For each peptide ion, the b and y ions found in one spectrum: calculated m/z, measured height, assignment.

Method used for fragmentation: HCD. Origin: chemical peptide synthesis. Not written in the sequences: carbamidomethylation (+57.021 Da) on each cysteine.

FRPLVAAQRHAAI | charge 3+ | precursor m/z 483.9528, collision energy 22
<peaks>
837.469 : 10 (y8)
766.432 : 13 (y7)
755.456 : 5 (b7)
695.395 : 17 (y6)
684.419 : 19 (b6)
659.878 : 100 (b12++)
624.360 : 89 (b11++)
613.382 : 24 (b5)
588.841 : 97 (b10++)
573.841 : 22 (y11++)
567.336 : 11 (y5)
520.312 : 18 (b9++)
514.314 : 17 (b4)
468.772 : 3 (y9++)
419.238 : 20 (y8++)
411.235 : 9 (y4)
383.720 : 21 (y7++)
378.232 : 12 (b7++)
348.201 : 4 (y6++)
342.713 : 21 (b6++)
307.195 : 7 (b5++)
304.177 : 5 (b2)
274.176 : 14 (y3)
257.660 : 3 (b4++)
203.139 : 39 (y2)
132.102 : 31 (y1)
</peaks>

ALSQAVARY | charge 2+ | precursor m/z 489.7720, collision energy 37
<peaks>
907.500 : 2 (y8)
797.463 : 1 (b8)
794.416 : 100 (y7)
707.383 : 28 (y6)
579.325 : 98 (y5)
570.325 : 1 (b6)
508.288 : 48 (y4)
471.256 : 2 (b5)
409.219 : 34 (y3)
400.219 : 2 (b4)
397.711 : 1 (y7++)
338.182 : 10 (y2)
272.160 : 5 (b3)
254.648 : 2 (y4++)
185.128 : 44 (b2)
182.081 : 3 (y1)
</peaks>

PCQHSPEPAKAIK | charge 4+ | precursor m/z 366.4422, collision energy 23
<peaks>
627.419 : 82 (y6)
610.240 : 14 (b5)
602.282 : 13 (b11++)
523.208 : 15 (b4)
502.716 : 16 (b9++)
467.198 : 25 (b8++)
459.329 : 12 (y4)
455.903 : 40 (y12+++)
427.261 : 99 (y8++)
418.671 : 100 (b7++)
331.234 : 46 (y3)
314.213 : 71 (y6++)
305.624 : 92 (b5++)
262.108 : 91 (b4++)
260.197 : 9 (y2)
258.091 : 11 (b2)
147.113 : 27 (y1)
</peaks>

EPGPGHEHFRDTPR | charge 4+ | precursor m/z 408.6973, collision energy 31
<peaks>
703.340 : 5 (y12++)
674.829 : 5 (y11++)
626.302 : 76 (y10++)
597.792 : 21 (y9++)
529.262 : 43 (y8++)
501.580 : 2 (y13+++)
488.246 : 4 (y4)
469.229 : 100 (y12+++)
464.741 : 23 (y7++)
450.222 : 57 (y11+++)
417.871 : 40 (y10+++)
398.864 : 28 (y9+++)
396.212 : 12 (y6++)
373.219 : 16 (y3)
310.163 : 3 (y7+++)
272.172 : 3 (y2)
227.103 : 1 (b2)
175.119 : 6 (y1)
</peaks>

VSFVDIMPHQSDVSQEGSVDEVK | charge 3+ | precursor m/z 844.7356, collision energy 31
<peaks>
1740.803 : 16 (y16)
1506.692 : 14 (y14)
1378.633 : 29 (y13)
1217.066 : 13 (y22++)
1176.574 : 12 (y11)
1100.015 : 15 (y20++)
1077.506 : 28 (y10)
1050.481 : 24 (y19++)
992.968 : 7 (y18++)
990.474 : 15 (y9)
936.426 : 17 (y17++)
870.905 : 100 (y16++)
862.415 : 48 (y8)
822.379 : 39 (y15++)
733.373 : 37 (y7)
676.351 : 6 (y6)
589.319 : 11 (y5)
548.271 : 8 (b5)
490.251 : 26 (y4)
375.224 : 15 (y3)
334.176 : 29 (b3)
246.181 : 26 (y2)
187.108 : 30 (b2)
147.113 : 26 (y1)
</peaks>

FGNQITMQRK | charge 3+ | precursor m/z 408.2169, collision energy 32
<peaks>
904.503 : 6 (y7)
776.445 : 31 (y6)
663.361 : 100 (y5)
562.313 : 38 (y4)
560.283 : 2 (b5)
538.287 : 27 (y9++)
509.777 : 4 (y8++)
452.755 : 5 (y7++)
447.199 : 12 (b4)
431.272 : 21 (y3)
388.726 : 4 (y6++)
332.184 : 10 (y5++)
319.140 : 11 (b3)
303.214 : 8 (y2)
281.660 : 4 (y4++)
216.140 : 2 (y3++)
205.097 : 17 (b2)
147.113 : 41 (y1)
</peaks>

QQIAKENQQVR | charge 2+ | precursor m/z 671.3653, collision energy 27
<peaks>
1167.612 : 4 (b10)
1085.606 : 75 (y9)
972.522 : 100 (y8)
901.485 : 60 (y7)
773.390 : 73 (y6)
698.383 : 4 (b6)
644.347 : 37 (y5)
607.336 : 12 (y10++)
543.307 : 35 (y9++)
530.305 : 9 (y4)
486.765 : 23 (y8++)
451.246 : 14 (y7++)
441.246 : 10 (b4)
402.246 : 4 (y3)
370.208 : 22 (b3)
274.187 : 4 (y2)
257.124 : 47 (b2)
175.119 : 18 (y1)
</peaks>

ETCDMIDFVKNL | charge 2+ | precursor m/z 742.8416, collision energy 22
<peaks>
1254.586 : 14 (y10)
1239.538 : 9 (b10)
1111.443 : 36 (b9)
1012.375 : 14 (b8)
979.528 : 12 (y8)
865.307 : 10 (b7)
848.488 : 34 (y7)
750.280 : 21 (b6)
735.404 : 74 (y6)
677.294 : 19 (b11++)
637.196 : 15 (b5)
627.797 : 23 (y10++)
620.377 : 25 (y5)
506.155 : 6 (b4)
490.268 : 6 (y8++)
473.308 : 26 (y4)
391.128 : 4 (b3)
374.240 : 100 (y3)
246.145 : 49 (y2)
231.098 : 9 (b2)
132.102 : 5 (y1)
</peaks>

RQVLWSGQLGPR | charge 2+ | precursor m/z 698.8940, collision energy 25
<peaks>
1240.680 : 100 (y11)
1125.616 : 37 (b10)
1068.595 : 42 (b9)
1013.553 : 24 (y9)
955.511 : 22 (b8)
900.469 : 19 (y8)
683.399 : 15 (b5)
497.319 : 15 (b4)
384.235 : 17 (b3)
272.172 : 21 (y2)
175.119 : 29 (y1)
</peaks>

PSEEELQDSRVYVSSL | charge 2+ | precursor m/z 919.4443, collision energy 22
<peaks>
1653.797 : 7 (y14)
1619.755 : 7 (b14)
1532.723 : 18 (b13)
1524.754 : 8 (y13)
1433.654 : 28 (b12)
1395.711 : 20 (y12)
1270.591 : 23 (b11)
1266.669 : 25 (y11)
1171.523 : 12 (b10)
1153.585 : 42 (y10)
1025.526 : 29 (y9)
928.389 : 18 (b8)
910.499 : 23 (y8)
853.897 : 35 (b15++)
813.362 : 16 (b7)
810.381 : 62 (b14++)
766.865 : 100 (b13++)
717.331 : 63 (b12++)
685.304 : 19 (b6)
635.799 : 27 (b11++)
586.265 : 7 (b10++)
572.220 : 28 (b5)
568.298 : 11 (y5)
443.177 : 27 (b4)
405.234 : 13 (y4)
314.135 : 20 (b3)
306.166 : 16 (y3)
219.134 : 13 (y2)
185.092 : 16 (b2)
</peaks>